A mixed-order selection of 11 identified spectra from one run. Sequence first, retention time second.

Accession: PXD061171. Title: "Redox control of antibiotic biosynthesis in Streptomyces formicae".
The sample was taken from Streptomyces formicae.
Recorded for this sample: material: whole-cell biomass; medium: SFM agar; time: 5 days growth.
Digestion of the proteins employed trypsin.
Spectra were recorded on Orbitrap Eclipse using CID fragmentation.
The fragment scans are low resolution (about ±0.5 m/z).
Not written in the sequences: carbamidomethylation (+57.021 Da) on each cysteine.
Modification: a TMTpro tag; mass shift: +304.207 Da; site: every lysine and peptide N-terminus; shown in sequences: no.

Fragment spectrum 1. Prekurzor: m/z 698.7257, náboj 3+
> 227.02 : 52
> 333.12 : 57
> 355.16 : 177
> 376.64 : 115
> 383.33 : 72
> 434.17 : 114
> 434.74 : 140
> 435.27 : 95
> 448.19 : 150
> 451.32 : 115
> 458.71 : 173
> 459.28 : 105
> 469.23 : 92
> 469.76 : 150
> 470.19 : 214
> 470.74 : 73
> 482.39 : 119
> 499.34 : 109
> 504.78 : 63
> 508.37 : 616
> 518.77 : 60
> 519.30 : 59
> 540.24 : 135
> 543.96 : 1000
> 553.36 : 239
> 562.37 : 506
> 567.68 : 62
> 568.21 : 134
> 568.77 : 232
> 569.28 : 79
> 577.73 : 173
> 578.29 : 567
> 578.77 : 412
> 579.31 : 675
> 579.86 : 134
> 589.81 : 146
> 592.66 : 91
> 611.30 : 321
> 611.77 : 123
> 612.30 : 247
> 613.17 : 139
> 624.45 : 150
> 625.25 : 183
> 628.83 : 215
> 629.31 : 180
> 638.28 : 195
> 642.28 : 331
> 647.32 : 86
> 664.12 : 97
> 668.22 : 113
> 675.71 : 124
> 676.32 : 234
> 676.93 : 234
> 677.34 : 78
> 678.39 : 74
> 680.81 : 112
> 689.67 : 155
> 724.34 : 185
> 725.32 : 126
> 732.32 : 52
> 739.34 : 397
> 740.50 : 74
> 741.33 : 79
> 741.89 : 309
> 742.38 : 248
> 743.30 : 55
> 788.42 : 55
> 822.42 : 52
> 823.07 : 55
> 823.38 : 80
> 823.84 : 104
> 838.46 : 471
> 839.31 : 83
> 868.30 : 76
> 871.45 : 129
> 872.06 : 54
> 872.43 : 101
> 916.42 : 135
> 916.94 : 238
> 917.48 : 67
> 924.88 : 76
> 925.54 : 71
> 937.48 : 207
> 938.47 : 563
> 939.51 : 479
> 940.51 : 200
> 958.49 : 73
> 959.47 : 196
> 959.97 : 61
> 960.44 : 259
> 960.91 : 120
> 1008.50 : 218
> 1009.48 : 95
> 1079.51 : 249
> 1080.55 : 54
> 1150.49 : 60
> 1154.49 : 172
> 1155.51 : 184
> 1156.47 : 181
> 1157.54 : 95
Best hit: SVAPEQVAAVVDAAVHAR [99%]
Peak assignments: 543.96 -> b8++; 579.31 -> b9++; 508.37 -> b7++; 562.37 -> b3+; 838.46 -> y8+; 739.34 -> y7+; 960.44 -> b17++; 1079.51 -> y11+; 553.36 -> y5+; 1008.50 -> y10+; 628.83 -> b10++; 937.48 -> y9+; 624.45 -> y6+; 469.76 -> y9++; 589.81 -> y12++; 916.42 -> b6+; 540.24 -> y11++; 482.39 -> y4+; 1009.48 -> y10+ isotope; 839.31 -> y8+ isotope; 740.50 -> y7+ isotope; 383.33 -> y3+; 504.78 -> y10++; 788.42 -> b5+; 1080.55 -> y11+ isotope
RT (min): 89.1

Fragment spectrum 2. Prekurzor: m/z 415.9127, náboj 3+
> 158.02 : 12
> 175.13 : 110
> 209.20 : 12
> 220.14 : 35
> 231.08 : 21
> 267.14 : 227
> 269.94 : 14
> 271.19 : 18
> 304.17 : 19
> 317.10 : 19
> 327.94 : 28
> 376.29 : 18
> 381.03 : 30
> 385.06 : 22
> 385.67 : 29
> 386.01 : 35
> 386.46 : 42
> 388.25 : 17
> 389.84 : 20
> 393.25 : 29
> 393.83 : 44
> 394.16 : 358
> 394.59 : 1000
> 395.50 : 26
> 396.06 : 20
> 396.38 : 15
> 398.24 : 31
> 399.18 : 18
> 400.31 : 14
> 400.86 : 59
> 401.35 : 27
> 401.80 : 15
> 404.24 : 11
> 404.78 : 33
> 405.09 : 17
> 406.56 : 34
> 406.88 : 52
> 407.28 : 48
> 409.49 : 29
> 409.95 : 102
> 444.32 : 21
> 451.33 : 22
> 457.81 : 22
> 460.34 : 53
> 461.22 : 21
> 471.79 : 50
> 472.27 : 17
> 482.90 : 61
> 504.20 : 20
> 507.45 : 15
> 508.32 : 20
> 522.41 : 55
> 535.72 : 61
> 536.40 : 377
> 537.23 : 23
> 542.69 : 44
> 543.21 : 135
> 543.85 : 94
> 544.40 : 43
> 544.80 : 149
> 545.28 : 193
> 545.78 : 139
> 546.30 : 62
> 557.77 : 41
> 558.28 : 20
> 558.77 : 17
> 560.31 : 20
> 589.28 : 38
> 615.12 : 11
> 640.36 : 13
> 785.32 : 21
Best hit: RPVEGVER [98%]
Peak assignments: 536.40 -> b7++; 394.16 -> b4++; 175.13 -> y1+; 409.95 -> parent-H2O+++; 460.34 -> y4+; 471.79 -> b6++; 589.28 -> y5+; 393.25 -> y7++; 785.32 -> y7+; 558.28 -> b2+
RT (min): 33.1

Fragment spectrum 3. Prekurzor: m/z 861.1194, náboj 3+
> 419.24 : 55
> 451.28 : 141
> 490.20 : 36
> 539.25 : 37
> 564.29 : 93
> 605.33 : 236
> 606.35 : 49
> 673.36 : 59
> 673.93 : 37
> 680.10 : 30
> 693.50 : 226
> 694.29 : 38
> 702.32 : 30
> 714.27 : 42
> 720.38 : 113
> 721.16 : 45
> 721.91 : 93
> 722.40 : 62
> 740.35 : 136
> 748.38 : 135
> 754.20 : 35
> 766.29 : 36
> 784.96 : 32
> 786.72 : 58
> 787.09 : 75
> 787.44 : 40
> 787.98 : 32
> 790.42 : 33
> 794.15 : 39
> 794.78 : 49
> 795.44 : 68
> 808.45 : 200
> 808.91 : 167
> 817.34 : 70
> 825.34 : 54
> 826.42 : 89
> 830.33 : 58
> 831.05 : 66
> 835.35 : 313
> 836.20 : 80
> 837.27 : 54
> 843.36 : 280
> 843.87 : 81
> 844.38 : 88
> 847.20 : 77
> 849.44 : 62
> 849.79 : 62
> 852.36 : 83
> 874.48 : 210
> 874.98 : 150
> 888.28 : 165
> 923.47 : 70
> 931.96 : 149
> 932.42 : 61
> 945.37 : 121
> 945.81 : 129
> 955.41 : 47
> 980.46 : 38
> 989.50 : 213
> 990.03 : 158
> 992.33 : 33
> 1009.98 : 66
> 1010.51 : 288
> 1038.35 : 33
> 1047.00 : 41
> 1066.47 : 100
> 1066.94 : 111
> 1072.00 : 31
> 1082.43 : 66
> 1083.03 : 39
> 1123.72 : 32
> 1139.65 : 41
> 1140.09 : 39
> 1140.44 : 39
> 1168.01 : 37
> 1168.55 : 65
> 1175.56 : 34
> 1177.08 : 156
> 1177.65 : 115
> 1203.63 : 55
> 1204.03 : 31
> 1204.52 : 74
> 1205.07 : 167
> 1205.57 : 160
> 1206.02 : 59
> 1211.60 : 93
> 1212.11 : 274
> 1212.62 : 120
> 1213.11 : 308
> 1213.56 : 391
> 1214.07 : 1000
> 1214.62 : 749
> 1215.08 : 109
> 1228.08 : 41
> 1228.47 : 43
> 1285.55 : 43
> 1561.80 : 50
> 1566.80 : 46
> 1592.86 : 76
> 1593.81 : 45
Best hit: NANDDGTFKSDDELK [99%]
Peak assignments: 1010.51 -> y6+; 693.50 -> y3+; 989.50 -> y12++; 874.48 -> y10++; 808.45 -> y4+; 931.96 -> y11++; 451.28 -> y1+; 945.37 -> b12++; 1066.47 -> b14++; 564.29 -> y2+; 721.91 -> y7++ or y14+++; 817.34 -> b5-NH3+; 923.47 -> y5+; 795.44 -> y8++; 419.24 -> b1+; 1139.65 -> b8+; 490.20 -> b2+; 790.42 -> y4-H2O+; 702.32 -> b4-NH3+
RT (min): 57.9

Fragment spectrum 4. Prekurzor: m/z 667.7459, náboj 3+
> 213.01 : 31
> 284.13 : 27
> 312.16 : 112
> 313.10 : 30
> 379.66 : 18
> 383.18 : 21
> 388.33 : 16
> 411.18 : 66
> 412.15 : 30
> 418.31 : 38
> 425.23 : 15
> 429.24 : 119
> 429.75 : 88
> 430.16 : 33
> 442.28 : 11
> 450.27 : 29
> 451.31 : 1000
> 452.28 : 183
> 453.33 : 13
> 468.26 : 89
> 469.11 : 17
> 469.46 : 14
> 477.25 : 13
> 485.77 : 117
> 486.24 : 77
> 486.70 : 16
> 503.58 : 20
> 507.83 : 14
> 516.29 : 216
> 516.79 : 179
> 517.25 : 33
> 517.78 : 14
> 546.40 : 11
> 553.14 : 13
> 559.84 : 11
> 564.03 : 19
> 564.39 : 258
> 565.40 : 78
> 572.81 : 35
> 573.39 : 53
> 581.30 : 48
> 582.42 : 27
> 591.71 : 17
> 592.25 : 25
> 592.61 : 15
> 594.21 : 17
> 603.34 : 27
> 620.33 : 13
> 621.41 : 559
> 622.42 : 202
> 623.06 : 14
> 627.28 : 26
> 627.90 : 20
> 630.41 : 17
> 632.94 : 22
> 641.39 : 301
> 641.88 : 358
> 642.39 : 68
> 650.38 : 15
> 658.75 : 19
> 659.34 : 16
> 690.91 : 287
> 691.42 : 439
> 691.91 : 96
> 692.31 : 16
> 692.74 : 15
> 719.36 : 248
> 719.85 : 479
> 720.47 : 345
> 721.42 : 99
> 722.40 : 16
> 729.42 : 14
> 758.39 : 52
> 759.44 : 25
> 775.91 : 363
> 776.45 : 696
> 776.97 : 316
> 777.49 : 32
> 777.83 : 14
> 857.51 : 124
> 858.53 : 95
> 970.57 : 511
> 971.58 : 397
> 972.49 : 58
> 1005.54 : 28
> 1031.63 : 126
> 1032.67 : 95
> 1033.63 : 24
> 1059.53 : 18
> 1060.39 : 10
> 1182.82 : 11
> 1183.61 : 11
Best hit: LPGDAVLPDVVGLK [99%]
Peak assignments: 451.31 -> y1+; 776.45 -> b13++; 621.41 -> y3+; 970.57 -> b7+; 719.85 -> b12++; 971.58 -> b7+ isotope; 720.47 -> y4+; 641.39 -> b10++; 690.91 -> b11++; 564.39 -> y2+; 516.29 -> y7++; 452.28 -> y1+ isotope; 1031.63 -> y7+; 857.51 -> b6+; 429.24 -> b6++; 485.77 -> b7++; 721.42 -> y4+ isotope; 1032.67 -> y7+ isotope; 468.26 -> y6++; 565.40 -> y2+ isotope; 758.39 -> b5+; 418.31 -> b1+; 572.81 -> y8++; 603.34 -> y3-H2O+; 759.44 -> b5+ isotope
RT (min): 94.7

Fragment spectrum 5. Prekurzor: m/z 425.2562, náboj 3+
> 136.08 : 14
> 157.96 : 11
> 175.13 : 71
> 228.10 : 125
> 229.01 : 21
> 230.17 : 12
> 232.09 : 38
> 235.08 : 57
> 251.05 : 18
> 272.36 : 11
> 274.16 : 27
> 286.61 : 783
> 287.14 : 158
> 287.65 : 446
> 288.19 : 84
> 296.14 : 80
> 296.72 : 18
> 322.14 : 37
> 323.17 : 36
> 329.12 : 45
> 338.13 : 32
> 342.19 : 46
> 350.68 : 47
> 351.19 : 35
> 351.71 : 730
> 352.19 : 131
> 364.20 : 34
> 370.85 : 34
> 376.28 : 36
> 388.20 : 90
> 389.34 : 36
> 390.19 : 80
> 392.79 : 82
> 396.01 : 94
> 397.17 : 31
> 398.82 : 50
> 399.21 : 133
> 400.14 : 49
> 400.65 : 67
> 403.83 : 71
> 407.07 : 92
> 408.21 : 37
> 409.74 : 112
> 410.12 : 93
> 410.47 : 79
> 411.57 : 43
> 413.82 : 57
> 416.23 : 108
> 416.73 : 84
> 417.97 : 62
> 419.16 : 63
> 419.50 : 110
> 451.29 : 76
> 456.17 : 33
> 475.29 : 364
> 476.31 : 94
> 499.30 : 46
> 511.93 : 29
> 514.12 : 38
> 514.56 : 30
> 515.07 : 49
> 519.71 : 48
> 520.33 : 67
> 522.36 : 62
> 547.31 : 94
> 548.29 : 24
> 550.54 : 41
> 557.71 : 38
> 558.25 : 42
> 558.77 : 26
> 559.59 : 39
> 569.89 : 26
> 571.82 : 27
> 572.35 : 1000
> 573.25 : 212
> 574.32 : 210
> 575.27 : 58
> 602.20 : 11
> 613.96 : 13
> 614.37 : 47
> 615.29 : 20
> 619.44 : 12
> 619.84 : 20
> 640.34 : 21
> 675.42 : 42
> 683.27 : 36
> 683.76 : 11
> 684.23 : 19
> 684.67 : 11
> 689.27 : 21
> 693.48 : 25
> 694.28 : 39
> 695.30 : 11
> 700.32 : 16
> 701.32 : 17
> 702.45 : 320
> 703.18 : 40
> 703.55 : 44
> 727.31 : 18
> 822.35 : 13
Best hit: AVVQPGGSVR [99%]
Peak assignments: 572.35 -> y6+; 286.61 -> y6++; 351.71 -> b4++; 475.29 -> y5+ or b2+; 702.45 -> b4+; 573.25 -> y6+ isotope; 419.50 -> parent-H2O+++; 175.13 -> y1+; 350.68 -> y7++; 376.28 -> b1+; 274.16 -> y2+
RT (min): 45.0

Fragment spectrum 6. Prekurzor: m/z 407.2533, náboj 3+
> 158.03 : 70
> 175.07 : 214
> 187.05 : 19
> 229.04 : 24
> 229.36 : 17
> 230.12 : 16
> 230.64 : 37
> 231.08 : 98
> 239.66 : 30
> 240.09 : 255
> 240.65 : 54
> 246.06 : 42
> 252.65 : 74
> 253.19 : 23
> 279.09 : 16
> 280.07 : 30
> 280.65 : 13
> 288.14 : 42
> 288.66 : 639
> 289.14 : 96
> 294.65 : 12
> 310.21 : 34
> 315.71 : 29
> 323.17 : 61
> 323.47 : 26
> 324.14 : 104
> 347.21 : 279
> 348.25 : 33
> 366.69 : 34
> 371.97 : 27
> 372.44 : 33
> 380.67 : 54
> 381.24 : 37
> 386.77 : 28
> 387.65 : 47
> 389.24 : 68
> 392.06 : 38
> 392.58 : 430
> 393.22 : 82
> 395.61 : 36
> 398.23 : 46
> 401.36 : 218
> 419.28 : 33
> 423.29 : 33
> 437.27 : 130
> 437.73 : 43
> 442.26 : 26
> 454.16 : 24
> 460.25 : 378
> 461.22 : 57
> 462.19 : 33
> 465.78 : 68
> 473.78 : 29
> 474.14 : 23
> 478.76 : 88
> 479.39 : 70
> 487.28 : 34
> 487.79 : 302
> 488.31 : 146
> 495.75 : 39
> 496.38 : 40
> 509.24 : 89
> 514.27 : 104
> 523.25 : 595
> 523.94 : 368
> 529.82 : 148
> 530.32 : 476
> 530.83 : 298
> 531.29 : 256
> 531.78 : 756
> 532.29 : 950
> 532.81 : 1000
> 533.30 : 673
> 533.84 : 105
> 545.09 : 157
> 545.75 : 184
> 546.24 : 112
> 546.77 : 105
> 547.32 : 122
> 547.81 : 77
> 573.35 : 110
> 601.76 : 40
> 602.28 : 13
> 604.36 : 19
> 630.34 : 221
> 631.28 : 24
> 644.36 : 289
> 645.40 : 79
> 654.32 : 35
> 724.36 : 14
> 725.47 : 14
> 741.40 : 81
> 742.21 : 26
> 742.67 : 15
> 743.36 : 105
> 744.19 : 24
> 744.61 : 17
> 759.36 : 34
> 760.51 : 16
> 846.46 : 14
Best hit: RDALLTAR [99%]
Peak assignments: 288.66 -> b2++; 523.25 -> b7++; 460.25 -> y4+; 487.79 -> b6++; 644.36 -> y6+; 347.21 -> y3+; 630.34 -> b3-NH3+; 401.36 -> parent-H2O+++; 175.07 -> y1+; 437.27 -> b5++; 573.35 -> y5+; 324.14 -> b3++; 514.27 -> b7-H2O++; 231.08 -> b1++ or y4++; 478.76 -> b6-H2O++; 645.40 -> y6+ isotope; 246.06 -> y2+; 759.36 -> y7+; 631.28 -> b3-NH3+ isotope
RT (min): 46.5

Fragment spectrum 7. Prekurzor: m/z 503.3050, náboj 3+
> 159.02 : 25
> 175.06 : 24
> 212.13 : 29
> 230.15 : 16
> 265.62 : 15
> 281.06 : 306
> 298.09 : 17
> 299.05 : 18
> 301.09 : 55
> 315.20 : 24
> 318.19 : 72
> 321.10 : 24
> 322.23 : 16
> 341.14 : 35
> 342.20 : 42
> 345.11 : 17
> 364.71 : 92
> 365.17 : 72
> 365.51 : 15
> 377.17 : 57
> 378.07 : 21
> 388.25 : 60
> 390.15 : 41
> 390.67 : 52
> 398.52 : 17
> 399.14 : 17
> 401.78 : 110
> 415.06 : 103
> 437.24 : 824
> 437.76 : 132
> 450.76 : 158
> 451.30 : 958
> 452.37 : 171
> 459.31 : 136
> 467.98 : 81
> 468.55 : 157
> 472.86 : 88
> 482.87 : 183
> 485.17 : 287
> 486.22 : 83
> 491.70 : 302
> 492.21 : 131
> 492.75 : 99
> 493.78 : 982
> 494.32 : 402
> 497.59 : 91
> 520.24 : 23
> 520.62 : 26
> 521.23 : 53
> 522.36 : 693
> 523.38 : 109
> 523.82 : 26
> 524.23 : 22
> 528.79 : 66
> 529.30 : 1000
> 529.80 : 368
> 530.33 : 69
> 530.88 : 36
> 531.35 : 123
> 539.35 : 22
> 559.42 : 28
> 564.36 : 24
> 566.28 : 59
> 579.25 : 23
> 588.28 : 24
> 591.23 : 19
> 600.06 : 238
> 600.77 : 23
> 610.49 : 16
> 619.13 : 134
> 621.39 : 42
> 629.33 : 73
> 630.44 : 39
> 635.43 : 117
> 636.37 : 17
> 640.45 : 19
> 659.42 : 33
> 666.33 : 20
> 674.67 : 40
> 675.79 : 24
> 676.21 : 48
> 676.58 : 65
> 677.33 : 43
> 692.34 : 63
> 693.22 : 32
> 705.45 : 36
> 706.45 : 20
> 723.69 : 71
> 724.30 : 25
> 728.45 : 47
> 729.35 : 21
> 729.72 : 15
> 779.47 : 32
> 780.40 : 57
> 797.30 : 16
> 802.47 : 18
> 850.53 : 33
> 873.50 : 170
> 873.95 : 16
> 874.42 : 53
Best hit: GPVDEALAK [95%]
Peak assignments: 529.30 -> b8++; 493.78 -> b7++; 451.30 -> y1+; 437.24 -> b6++; 522.36 -> y2+; 452.37 -> y1+ isotope; 873.50 -> b6+; 459.31 -> b2+; 635.43 -> y3+; 401.78 -> b5++; 523.38 -> y2+ isotope; 497.59 -> parent-H2O+++; 802.47 -> b5+; 636.37 -> y3+ isotope
RT (min): 64.4

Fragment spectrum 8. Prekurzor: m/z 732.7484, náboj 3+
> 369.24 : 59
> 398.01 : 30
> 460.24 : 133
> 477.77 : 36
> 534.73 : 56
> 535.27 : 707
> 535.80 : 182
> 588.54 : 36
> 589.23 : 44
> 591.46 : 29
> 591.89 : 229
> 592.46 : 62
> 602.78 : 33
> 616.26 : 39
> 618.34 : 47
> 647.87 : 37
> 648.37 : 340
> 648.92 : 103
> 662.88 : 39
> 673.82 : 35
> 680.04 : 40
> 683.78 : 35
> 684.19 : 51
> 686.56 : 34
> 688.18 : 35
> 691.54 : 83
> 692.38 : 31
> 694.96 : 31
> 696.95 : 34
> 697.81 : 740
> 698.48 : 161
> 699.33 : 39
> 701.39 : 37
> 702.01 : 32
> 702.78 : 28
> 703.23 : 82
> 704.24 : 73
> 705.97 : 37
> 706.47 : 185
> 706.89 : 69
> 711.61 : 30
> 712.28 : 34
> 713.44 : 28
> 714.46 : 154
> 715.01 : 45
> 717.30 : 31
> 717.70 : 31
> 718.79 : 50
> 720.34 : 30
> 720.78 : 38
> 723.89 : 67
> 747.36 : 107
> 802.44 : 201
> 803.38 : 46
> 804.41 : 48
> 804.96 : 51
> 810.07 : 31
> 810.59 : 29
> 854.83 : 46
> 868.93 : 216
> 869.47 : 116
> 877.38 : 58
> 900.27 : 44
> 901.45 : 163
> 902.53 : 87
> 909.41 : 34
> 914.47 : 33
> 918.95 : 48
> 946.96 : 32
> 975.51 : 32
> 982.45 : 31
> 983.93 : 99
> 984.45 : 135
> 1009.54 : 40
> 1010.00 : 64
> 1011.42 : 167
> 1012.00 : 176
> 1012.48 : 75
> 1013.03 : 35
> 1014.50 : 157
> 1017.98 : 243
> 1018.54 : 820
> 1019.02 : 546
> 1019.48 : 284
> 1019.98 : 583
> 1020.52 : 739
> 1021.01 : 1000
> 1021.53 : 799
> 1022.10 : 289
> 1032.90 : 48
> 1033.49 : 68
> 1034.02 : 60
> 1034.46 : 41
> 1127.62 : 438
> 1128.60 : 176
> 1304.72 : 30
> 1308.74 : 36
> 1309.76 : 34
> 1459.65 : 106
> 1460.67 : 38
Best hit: KGCDLLVVNEVGER [99%]
Peak assignments: 697.81 -> b7++; 535.27 -> b4++; 1127.62 -> y10+; 648.37 -> b6++; 591.89 -> b5++; 868.93 -> b10++; 802.44 -> y7+; 1128.60 -> y10+ isotope; 1012.00 -> b13++; 901.45 -> y8+; 1014.50 -> y9+; 460.24 -> y4+; 747.36 -> b8++; 1459.65 -> y13+; 902.53 -> y8+ isotope; 703.23 -> y6+; 804.41 -> b9++; 803.38 -> y7+ isotope; 589.23 -> y5+; 1460.67 -> y13+ isotope; 702.01 -> y12++
RT (min): 67.7

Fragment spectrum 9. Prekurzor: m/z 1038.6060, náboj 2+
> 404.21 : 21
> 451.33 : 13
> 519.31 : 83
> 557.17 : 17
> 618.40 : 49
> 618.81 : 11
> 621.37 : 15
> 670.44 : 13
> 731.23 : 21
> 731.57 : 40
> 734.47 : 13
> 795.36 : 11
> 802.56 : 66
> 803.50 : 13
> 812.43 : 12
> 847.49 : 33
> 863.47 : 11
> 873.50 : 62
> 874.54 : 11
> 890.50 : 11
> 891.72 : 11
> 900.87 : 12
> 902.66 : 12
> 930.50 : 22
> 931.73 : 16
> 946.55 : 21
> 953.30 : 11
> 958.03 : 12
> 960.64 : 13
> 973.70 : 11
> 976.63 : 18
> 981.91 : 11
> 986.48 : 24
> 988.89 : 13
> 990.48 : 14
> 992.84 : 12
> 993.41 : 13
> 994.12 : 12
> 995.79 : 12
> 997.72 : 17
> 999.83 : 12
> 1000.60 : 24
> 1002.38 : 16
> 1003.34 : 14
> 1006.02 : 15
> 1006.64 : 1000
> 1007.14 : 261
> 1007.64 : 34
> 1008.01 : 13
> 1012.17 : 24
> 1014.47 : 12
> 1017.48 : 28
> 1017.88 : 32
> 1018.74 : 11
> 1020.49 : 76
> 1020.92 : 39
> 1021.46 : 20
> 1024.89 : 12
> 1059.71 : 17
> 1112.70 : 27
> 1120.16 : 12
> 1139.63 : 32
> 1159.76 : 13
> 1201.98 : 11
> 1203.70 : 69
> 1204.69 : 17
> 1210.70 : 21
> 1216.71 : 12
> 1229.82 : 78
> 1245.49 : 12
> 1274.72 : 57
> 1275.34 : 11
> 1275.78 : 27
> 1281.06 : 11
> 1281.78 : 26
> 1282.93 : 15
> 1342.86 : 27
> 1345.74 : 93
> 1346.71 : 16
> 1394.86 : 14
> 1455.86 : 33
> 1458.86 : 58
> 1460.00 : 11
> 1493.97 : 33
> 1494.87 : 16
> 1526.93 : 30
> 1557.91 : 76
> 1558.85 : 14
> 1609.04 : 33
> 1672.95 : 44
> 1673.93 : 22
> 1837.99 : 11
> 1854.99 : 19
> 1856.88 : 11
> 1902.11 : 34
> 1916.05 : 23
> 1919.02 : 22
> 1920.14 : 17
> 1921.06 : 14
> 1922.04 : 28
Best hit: VDVIAAGSLVLLAIM(ox)DR [99%]
Peak assignments: 1345.74 -> y13+; 519.31 -> b2+; 1229.82 -> b10+; 1557.91 -> y15+; 1203.70 -> y11+; 802.56 -> b5+; 873.50 -> b6+; 1458.86 -> y14+; 1274.72 -> y12+; 618.40 -> b3+; 1672.95 -> y16+; 731.57 -> b4+; 1902.11 -> b16+; 847.49 -> y7+; 1455.86 -> b12+; 1526.93 -> b13+; 1017.48 -> b8+; 1342.86 -> b11+; 1112.70 -> b9-H2O+; 1000.60 -> b8-NH3+; 1673.93 -> y16+ isotope; 930.50 -> b7+; 946.55 -> y8+; 404.21 -> b1+; 1204.69 -> y11+ isotope; 1346.71 -> y13+ isotope; 1558.85 -> y15+ isotope; 803.50 -> b5+ isotope; 1460.00 -> y14+ isotope; 874.54 -> b6+ isotope
RT (min): 113.5

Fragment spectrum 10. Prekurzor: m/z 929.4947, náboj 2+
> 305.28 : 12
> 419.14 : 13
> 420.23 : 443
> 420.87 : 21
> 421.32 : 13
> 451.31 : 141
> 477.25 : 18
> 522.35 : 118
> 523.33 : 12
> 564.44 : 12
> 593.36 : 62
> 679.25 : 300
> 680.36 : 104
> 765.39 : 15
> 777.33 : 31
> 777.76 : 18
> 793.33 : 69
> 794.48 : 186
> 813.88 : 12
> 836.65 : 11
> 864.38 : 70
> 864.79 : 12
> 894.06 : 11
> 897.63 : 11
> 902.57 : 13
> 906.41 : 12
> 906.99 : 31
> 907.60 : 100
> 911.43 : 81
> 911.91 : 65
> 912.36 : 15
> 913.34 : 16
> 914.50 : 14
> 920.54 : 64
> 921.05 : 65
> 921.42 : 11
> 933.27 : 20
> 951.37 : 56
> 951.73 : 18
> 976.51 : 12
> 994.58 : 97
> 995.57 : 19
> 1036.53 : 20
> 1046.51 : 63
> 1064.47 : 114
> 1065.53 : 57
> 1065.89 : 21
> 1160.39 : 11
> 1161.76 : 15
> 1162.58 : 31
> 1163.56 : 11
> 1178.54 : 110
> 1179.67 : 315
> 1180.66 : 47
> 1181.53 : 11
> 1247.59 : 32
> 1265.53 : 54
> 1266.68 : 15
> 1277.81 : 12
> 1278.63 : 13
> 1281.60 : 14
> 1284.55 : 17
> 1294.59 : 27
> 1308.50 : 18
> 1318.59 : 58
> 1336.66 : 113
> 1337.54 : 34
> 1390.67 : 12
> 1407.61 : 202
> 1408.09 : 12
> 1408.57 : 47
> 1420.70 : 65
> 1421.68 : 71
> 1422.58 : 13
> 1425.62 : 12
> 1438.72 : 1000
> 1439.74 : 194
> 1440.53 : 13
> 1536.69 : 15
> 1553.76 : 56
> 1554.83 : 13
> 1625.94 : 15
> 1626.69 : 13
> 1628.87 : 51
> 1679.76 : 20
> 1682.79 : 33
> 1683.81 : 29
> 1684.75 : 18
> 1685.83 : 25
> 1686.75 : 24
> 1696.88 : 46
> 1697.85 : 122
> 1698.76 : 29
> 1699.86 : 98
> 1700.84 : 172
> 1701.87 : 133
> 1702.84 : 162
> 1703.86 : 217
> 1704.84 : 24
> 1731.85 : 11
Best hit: DGWMDGWIAAK [99%]
Peak assignments: 1438.72 -> y10+; 420.23 -> b1+; 1407.61 -> b10+; 1439.74 -> y10+ isotope; 794.48 -> b4+; 451.31 -> y1+; 522.35 -> y2+; 1064.47 -> y7+; 1336.66 -> b9+; 1178.54 -> y8-NH3+; 1421.68 -> y10-NH3+; 1420.70 -> y10-H2O+; 920.54 -> parent-H2O++; 1046.51 -> y7-H2O+; 593.36 -> y3+; 1318.59 -> b9-H2O+; 1065.53 -> y7+ isotope; 1265.53 -> b8+; 1337.54 -> b9+ isotope; 1247.59 -> b8-H2O+; 777.33 -> b4-NH3+; 1266.68 -> b8+ isotope; 1422.58 -> y10-NH3+ isotope; 523.33 -> y2+ isotope
RT (min): 44.4

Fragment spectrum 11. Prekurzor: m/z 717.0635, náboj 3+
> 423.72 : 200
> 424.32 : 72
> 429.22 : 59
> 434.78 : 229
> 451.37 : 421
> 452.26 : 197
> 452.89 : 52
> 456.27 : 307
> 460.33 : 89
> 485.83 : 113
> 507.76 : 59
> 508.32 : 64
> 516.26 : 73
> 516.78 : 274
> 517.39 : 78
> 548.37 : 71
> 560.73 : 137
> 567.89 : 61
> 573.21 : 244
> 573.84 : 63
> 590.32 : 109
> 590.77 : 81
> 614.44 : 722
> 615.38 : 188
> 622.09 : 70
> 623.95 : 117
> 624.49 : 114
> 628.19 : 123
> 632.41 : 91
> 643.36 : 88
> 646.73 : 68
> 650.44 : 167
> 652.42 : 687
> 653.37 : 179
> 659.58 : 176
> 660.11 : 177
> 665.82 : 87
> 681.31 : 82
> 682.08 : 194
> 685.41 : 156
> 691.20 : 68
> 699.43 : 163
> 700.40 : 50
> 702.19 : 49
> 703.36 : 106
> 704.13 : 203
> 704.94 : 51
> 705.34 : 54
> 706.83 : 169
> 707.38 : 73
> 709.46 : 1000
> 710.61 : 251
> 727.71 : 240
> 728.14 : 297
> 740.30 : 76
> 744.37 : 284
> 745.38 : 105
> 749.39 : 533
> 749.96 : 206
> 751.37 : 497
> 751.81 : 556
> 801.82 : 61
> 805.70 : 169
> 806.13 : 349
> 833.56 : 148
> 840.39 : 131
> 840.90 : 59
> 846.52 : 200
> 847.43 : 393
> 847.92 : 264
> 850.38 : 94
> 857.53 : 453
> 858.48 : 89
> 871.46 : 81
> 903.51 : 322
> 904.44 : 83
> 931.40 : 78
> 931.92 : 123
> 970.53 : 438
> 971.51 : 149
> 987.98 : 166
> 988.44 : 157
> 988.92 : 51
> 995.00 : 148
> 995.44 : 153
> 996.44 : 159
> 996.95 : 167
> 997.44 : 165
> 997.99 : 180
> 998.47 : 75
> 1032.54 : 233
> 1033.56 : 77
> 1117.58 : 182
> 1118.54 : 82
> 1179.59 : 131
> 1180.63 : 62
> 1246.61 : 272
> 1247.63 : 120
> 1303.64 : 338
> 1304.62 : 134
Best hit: FYELLFEGHGPVPALR [99%]
Peak assignments: 709.46 -> y7+; 652.42 -> y6+; 749.39 -> b10++; 857.53 -> b4+; 970.53 -> b5+; 847.43 -> b12++; 1303.64 -> b8+; 903.51 -> y9+; 456.27 -> y4+; 744.37 -> b3+; 516.78 -> y10++; 1246.61 -> b7+; 710.61 -> y7+ isotope; 1032.54 -> y10+; 846.52 -> y8+; 423.72 -> y8++; 1117.58 -> b6+; 653.37 -> y6+ isotope; 987.98 -> b15++; 971.51 -> b5+ isotope; 1304.62 -> b8+ isotope; 1179.59 -> y11+; 1247.63 -> b7+ isotope; 590.32 -> y11++; 703.36 -> y13++; 745.38 -> b3+ isotope; 858.48 -> b4+ isotope; 643.36 -> b8-H2O++; 904.44 -> y9+ isotope; 1118.54 -> b6+ isotope; 931.40 -> b14++; 1033.56 -> y10+ isotope; 424.32 -> a1+; 1180.63 -> y11+ isotope; 507.76 -> y10-H2O++
RT (min): 98.7